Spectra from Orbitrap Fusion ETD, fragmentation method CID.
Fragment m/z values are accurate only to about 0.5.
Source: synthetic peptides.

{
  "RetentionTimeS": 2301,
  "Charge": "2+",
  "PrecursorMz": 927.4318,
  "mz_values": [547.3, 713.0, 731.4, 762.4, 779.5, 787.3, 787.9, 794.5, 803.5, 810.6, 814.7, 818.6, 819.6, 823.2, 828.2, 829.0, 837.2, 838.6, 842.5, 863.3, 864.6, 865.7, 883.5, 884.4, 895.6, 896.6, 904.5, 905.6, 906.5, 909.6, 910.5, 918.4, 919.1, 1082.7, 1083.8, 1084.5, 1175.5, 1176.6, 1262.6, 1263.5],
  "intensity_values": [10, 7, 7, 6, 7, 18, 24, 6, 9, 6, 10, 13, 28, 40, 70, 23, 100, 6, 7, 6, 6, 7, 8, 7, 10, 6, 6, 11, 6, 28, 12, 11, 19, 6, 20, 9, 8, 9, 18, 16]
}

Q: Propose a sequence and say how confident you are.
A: TFTELSNENSALHEVY (prob. 99%)

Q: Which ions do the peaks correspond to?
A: y4 (547.3); y6 (731.4); y14-H2O^2 (794.5); y14^2 (803.5); y7 (818.6); b15-H2O^2 (828.2); b15^2 (837.2); b8-H2O (904.5); precursor-H2O^2 (918.4); y10 (1175.5); b11-H2O (1176.6); y11 (1262.6); y11 isotope (1263.5)

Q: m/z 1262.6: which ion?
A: The ion y11 accounts for m/z 1262.6: the last 11 residues (SNENSALHEVY), charge 1+.

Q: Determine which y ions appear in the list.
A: y4, y6, y7, y10, y11 and y14.

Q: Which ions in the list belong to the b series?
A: b15.